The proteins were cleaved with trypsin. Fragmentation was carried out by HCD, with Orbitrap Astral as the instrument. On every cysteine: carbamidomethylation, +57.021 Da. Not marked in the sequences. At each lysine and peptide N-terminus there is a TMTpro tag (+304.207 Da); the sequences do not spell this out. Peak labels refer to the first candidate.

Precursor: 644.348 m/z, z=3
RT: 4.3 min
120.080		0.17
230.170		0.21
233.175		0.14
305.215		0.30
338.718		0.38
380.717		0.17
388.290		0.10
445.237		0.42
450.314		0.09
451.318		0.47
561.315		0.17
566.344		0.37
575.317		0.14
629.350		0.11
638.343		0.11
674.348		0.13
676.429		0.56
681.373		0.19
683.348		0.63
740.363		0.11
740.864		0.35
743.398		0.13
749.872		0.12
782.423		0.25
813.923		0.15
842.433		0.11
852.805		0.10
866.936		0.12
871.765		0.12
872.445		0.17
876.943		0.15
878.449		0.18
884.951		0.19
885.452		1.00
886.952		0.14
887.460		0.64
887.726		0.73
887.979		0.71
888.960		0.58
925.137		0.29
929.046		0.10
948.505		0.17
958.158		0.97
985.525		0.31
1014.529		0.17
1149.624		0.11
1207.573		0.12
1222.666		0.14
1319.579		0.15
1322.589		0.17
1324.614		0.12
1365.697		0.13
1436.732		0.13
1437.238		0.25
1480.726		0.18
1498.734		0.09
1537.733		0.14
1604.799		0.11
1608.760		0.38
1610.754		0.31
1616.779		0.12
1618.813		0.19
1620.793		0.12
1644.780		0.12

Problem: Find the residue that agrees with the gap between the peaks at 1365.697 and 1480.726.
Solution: Delta = 115.029; match: aspartate (D) (residue mass 115.027).

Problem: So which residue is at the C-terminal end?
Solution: Lysine [K].

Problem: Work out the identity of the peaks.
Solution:
mz,ion
451.318,y1
566.344,y2
681.373,y3
782.423,y4
380.717,b4(2+)
445.237,b5(2+)
1149.624,b7
575.317,b7(2+)
1365.697,b9
683.348,b9(2+)
1480.726,b10
740.864,b10(2+)
743.398,b4-NH3
872.445,b5-NH3
985.525,b6-NH3
674.348,b9-H2O(2+)
638.343,p-H2O(3+)
120.080,Imm-F
305.215,intact tag

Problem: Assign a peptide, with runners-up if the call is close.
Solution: PSRDELFTDDK
Confidence: 0.99
Lower-ranked matches: none

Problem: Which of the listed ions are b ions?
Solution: b4, b5, b7, b9 and b10.